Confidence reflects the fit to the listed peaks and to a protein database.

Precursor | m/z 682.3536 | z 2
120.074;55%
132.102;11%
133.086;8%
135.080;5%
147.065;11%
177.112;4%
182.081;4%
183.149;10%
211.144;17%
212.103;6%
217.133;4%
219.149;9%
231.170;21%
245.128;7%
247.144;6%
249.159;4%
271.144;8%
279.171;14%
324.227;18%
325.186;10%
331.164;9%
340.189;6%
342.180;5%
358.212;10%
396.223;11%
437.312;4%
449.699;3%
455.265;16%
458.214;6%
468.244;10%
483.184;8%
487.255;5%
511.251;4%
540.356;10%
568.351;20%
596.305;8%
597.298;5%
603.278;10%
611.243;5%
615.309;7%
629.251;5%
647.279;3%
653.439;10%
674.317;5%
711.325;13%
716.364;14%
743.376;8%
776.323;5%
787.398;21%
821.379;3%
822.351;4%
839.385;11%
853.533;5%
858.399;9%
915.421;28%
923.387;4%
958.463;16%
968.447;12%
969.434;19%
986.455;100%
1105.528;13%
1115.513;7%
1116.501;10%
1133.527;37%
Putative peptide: FPIEQQDGAFVL
Est. probability: 98%
Elemental formula: C64H94N14O19 | Error: +7.8 ppm | Bonds covered: 10 of 11 | Taxon: Homo sapiens | Neutral mass: 1362.693 Da | Residues whose order the peaks leave open: F1-P2
Ions assigned: y1 132.10 | a2 217.13 | y2 231.17 | b2 245.13 | internal PIE 340.19 | b3 358.21 | internal PIEQ 468.24 | b4 487.26 | internal PIEQQ 596.31 | b5-H2O 597.30 | b5 615.31 | internal PIEQQD 711.33 | b6 743.38 | b7 858.40 | b8 915.42 | a9 958.46 | b9-H2O 968.45 | b9-NH3 969.43 | b9 986.46 | a10 1105.53 | b10-H2O 1115.51 | b10-NH3 1116.50 | b10 1133.53

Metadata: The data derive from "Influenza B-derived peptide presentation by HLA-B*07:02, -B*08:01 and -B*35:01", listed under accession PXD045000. Organism(s): Homo sapiens. Recorded for this sample: strain: C1R.B*35:01; material: B-lymphoblastoid cells; genotype: transfected with HLA-B*35:01; treatment: uninfected; extract: HLA class I peptides immunopurified with W6/32 antibody; fraction: pool 5. Protease treatment was omitted before the peptides were measured. The peptides were measured on Q Exactive.